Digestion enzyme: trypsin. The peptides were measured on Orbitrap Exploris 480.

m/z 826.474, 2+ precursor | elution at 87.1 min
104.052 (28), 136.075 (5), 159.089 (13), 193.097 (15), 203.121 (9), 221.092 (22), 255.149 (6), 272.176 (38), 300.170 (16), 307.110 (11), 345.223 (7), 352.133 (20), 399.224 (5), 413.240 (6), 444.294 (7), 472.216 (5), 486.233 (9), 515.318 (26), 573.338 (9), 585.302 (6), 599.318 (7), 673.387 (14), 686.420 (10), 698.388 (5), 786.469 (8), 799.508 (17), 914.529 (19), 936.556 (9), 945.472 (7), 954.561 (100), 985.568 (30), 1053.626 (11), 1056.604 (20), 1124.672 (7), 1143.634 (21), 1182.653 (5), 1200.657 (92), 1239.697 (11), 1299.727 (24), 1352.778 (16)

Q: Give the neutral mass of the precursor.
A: Applying (m/z − 1.00728) × 2 yields 1650.933 Da.

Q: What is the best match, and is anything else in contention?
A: WILDAVPAIGTPSALK
Estimated probability: 99%
Close rivals: none

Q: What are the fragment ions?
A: 515.318 (y5), 673.387 (y7), 786.469 (y8), 954.561 (y10), 1053.626 (y11), 1124.672 (y12), 1239.697 (y13), 1352.778 (y14), 300.170 (b2), 599.318 (b5), 698.388 (b6), 936.556 (y10-H2O), 272.176 (a2), 399.224 (LDAV internal), 413.240 (ILDA internal), 159.089 (Imm-W)
Looks chimeric with: GYMVGSAADLLEVGLR (2+, m/z 825.93): 221.092 (b2), 345.223 (y3), 352.133 (b3), 444.294 (y4), 573.338 (y5), 686.420 (y6), 799.508 (y7), 914.529 (y8), 985.568 (y9), 1056.604 (y10), 1143.634 (y11), 1200.657 (y12), 1299.727 (y13)